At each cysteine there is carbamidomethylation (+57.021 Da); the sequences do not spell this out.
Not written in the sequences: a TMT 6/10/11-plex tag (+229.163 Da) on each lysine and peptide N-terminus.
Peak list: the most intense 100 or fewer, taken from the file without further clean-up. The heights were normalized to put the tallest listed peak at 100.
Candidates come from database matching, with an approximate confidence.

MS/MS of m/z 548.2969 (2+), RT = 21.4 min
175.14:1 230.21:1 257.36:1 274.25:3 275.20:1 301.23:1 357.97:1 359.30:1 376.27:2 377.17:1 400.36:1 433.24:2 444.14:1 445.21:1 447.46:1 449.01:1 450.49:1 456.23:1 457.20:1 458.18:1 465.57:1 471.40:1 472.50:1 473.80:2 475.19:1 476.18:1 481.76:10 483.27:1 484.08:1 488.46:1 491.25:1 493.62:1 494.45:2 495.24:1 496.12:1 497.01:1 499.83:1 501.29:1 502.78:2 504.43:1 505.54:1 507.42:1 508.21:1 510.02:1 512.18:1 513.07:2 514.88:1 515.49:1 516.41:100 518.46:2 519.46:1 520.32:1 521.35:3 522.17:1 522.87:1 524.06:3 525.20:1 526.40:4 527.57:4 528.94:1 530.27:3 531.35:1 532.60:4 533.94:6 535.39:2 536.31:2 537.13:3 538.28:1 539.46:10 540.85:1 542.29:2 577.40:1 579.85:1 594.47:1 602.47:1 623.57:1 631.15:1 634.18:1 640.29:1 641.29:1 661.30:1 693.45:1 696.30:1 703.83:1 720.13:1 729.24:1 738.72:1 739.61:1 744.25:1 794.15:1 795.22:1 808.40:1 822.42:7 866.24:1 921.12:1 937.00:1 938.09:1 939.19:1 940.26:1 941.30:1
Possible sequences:
1) AVTCM[+15.9949]LR (prob. 60%)
2) something else (prob. 40%)
Explained peaks:
ion	m/z
p-18^2+	539.46

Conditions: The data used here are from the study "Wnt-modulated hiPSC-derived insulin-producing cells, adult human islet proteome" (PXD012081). Derived from Homo sapiens. Recorded for this sample: run type: fraction series; material: hiPSC-derived pancreatic endocrine cells and adult pancreatic islets (mixed in TMT pool); extract: basic pH reversed-phase peptide fraction. Proteins were subjected to digestion with trypsin. Instrument: Orbitrap Fusion; fragmentation: CID. Fragment tolerance: 0.5 m/z.